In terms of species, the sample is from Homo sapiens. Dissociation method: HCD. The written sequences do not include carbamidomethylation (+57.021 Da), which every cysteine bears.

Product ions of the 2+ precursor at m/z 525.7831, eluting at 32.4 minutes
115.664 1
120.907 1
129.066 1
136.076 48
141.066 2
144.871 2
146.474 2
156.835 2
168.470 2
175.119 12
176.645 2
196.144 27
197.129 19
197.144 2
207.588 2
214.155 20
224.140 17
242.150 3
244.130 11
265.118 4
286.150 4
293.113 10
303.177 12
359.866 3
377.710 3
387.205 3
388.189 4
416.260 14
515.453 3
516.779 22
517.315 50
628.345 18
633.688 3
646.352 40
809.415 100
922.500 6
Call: QLYETIQR 0.99
Modified residues: none
Molecular formula: C46H75N13O15
Source protein: Dynactin subunit 2 (DCTN2, Q13561)
Annotated peaks:
115.664 1 unknown
120.907 1 unknown
129.066 1 unknown
136.076 48 immonium Y
141.066 2 unknown
144.871 2 unknown
146.474 2 unknown
156.835 2 unknown
168.470 2 unknown
175.119 12 y1
176.645 2 unknown
196.144 27 unknown
197.129 19 unknown
197.144 2 unknown
207.588 2 unknown
214.155 20 a2
224.140 17 b2-H2O
242.150 3 b2
244.130 11 unknown
265.118 4 int YE-CO
286.150 4 y2-NH3
293.113 10 int YE
303.177 12 y2
359.866 3 unknown
377.710 3 unknown
387.205 3 b3-H2O
388.189 4 b3-NH3
416.260 14 y3
515.453 3 unknown
516.779 22 precursor-H2O 2+
517.315 50 y4
628.345 18 y5-H2O
633.688 3 unknown
646.352 40 y5
809.415 100 y6
922.500 6 y7